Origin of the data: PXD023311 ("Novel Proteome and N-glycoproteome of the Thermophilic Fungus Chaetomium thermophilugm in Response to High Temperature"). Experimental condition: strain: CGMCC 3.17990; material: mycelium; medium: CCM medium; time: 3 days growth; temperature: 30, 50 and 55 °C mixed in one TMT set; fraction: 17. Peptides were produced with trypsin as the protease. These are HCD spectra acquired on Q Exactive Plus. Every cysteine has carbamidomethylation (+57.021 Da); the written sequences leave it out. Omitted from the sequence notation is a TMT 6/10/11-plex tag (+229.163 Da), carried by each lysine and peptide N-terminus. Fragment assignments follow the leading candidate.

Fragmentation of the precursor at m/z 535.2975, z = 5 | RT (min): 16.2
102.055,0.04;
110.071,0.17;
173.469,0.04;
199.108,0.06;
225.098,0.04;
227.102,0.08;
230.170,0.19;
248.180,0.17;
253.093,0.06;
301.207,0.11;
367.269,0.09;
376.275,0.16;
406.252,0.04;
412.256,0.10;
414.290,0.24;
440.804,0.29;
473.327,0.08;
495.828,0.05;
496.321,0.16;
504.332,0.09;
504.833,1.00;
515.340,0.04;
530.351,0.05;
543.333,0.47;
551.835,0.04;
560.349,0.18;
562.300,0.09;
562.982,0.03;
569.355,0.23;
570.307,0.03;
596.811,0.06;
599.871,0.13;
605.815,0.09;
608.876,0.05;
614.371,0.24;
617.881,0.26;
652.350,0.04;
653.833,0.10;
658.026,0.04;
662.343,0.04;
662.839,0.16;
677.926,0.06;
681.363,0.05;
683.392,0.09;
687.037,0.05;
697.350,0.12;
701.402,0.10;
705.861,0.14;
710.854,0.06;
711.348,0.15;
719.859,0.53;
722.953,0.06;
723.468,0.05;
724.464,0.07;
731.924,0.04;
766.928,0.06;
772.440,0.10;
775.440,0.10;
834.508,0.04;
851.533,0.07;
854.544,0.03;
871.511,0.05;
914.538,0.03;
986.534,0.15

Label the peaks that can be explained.
102.055 E immonium | 110.071 H immonium | 199.108 internal-PE-CO | 225.098 internal-HS | 227.102 internal-PE | 230.170 cleaved tag | 253.093 internal-DH | 301.207 b1 | 367.269 y2++ | 376.275 y1 | 412.256 y6+++ | 414.290 b2 | 440.804 y3++ | 496.321 y4-NH3++ | 504.833 y4++ | 515.340 a3 | 543.333 b3 | 560.349 y5-H2O++ | 562.300 b9++ | 562.982 y10+++ | 569.355 y5++ | 596.811 b10-H2O++ | 605.815 b10++ | 608.876 y6-H2O++ | 614.371 b4 | 617.881 y6++ | 653.833 b11-H2O++ | 658.026 y13+++ | 662.839 b11++ | 683.392 b5-H2O | 687.037 y14+++ | 701.402 b5 | 710.854 b12-H2O++ | 711.348 b12-NH3++ | 719.859 b12++ | 731.924 y8++ | 766.928 y9-NH3++ | 772.440 b6 | 775.440 y9++ | 871.511 b7 | 986.534 b8

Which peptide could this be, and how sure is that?
ALEASAVDHSNNPEQFKK, probability 99%

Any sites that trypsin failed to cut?
1, located after K17.

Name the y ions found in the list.
y1, y2, y3, y4, y5, y6, y8, y9, y10, y13 and y14.

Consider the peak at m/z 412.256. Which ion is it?
The ion observed at m/z 412.256 is y6+++. It represents the last 6 residues (PEQFKK), charge 3+.